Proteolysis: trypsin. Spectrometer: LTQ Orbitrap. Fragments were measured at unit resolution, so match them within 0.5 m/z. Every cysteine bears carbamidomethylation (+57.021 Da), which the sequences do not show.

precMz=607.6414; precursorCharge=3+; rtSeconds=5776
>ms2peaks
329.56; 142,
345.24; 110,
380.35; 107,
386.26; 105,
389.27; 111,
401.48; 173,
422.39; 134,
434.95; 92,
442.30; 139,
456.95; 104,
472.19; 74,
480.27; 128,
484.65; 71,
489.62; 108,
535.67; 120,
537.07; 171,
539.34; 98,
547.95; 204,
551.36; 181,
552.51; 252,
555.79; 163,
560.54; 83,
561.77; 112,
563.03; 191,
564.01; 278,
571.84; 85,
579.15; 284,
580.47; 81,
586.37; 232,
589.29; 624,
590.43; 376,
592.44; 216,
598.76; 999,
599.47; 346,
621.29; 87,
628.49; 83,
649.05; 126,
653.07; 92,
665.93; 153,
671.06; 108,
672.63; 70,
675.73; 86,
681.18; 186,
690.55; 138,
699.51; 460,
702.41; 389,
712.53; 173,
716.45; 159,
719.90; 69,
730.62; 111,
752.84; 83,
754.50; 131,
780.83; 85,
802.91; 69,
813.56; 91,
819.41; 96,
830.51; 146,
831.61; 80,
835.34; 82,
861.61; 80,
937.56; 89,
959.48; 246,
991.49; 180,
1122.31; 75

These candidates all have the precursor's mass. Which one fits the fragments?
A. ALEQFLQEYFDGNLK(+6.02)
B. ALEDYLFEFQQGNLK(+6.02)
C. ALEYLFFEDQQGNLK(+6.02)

A
Matched b and y ions per candidate: 13 for A, 3 for B and 5 for C.

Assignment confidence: high, 99%
Ion assignments:
m/z 380.35: y3
m/z 699.51: y6
m/z 991.49: y8
m/z 560.54: y9^2
m/z 690.55: y11^2
m/z 754.50: y12^2
m/z 442.30: b4
m/z 589.29: b5
m/z 702.41: b6
m/z 830.51: b7
m/z 959.48: b8
m/z 480.27: b8^2
m/z 561.77: b9^2
m/z 712.53: b12-18^2
m/z 831.61: b7 isotope